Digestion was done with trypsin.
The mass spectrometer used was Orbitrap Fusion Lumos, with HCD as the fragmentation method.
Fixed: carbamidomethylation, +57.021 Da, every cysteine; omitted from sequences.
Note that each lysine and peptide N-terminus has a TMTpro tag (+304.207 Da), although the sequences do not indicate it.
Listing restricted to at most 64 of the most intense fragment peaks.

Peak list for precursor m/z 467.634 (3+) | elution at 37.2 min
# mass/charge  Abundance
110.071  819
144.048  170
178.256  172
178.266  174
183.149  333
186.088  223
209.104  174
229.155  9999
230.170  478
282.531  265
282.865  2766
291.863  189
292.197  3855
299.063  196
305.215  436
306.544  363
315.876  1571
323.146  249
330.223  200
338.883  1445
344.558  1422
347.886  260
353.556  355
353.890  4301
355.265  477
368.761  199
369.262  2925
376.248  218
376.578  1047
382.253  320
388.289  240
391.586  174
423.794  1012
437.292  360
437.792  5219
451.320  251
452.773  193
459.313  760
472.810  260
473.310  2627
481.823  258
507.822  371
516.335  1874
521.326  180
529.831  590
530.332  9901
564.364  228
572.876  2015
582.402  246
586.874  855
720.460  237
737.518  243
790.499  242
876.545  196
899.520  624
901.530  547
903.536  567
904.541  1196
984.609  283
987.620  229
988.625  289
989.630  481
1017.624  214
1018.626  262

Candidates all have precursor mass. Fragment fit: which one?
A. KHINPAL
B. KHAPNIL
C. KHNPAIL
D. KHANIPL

Pick D, KHANIPL. How many b and y ions match? 3 for A, 4 for B, 4 for C and 7 for D.

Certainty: high, 90%
Annotated peaks:
  110.071 imm H
  186.088 int(AN)
  209.104 int(HA)
  229.155 y2
  305.215 tag ion
  323.146 int(HAN)
  369.262 b1^2
  437.792 b2^2
  473.310 b3^2
  521.326 b4-18^2
  530.332 b4^2
  586.874 b5^2
  737.518 b1